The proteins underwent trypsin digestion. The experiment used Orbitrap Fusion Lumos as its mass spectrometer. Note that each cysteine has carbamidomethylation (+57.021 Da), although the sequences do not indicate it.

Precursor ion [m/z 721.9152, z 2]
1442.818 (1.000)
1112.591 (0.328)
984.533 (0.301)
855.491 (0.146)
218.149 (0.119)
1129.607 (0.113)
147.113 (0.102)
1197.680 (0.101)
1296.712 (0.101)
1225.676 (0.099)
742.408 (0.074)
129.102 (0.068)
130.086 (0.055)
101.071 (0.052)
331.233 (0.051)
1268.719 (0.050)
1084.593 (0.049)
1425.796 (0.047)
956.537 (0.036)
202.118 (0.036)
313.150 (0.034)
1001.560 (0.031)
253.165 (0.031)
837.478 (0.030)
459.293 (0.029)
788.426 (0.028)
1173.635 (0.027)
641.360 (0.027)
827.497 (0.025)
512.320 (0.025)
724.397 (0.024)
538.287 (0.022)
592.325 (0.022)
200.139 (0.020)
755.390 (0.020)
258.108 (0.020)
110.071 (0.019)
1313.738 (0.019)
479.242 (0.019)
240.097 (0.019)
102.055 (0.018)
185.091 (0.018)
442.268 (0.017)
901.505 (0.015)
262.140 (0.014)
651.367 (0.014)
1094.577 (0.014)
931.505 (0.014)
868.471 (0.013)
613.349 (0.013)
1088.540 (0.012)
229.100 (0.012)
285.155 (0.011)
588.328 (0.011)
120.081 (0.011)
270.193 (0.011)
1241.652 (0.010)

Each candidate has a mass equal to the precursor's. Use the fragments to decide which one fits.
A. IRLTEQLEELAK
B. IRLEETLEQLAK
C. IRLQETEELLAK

Selected: B, IRLEETLEQLAK. b and y ions matched: 9 for A, 16 for B and 9 for C.

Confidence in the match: 99%
Peak labels: prec (1442.818) | b9 (1112.591) | b8 (984.533) | b7 (855.491) | y2 (218.149) | y1 (147.113) | a10 (1197.680) | b11 (1296.712) | b10 (1225.676) | b6 (742.408) | y1-H2O (129.102) | y1-NH3 (130.086) | immonium Q (101.071) | y3 (331.233) | a11 (1268.719) | a9 (1084.593) | a8 (956.537) | b2-NH3 (253.165) | b7-H2O (837.478) | y4 (459.293) | y10 (1173.635) | b5 (641.360) | a7 (827.497) | b4 (512.320) | b6-H2O (724.397) | y2-H2O (200.139) | EQ internal (258.108) | EQ-H2O internal (240.097) | immonium E (102.055) | y4-NH3 (442.268) | b9-H2O (1094.577) | y8 (931.505) | y5 (588.328) | b2 (270.193)